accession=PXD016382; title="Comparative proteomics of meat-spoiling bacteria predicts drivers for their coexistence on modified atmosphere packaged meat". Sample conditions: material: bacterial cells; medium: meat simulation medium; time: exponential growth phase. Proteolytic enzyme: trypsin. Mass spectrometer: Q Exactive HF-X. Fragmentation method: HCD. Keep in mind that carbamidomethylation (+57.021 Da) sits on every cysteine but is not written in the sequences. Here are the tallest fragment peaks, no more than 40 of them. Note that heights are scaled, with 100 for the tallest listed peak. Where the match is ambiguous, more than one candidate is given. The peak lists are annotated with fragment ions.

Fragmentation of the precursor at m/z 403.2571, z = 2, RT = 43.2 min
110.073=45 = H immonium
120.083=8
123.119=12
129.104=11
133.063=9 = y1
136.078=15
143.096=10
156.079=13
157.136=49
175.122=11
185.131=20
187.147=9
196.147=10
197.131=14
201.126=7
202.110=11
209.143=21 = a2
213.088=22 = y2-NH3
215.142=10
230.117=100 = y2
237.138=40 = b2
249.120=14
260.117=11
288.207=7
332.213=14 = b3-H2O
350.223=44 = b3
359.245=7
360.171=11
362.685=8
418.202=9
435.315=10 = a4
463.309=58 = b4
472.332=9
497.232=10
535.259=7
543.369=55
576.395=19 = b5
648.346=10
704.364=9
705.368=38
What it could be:
  HVIILPN	98%
Modified residues: none | Chemical formula: C38H64N10O9 | Calculated monoisotopic mass: 804.4858 Da | Matched intensity: 48% | Bond coverage: 5 of 6 | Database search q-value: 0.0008 | Neutral mass: 804.500 Da | Termini: one end was not made by the enzyme | Residues whose order the peaks leave open: H1-V2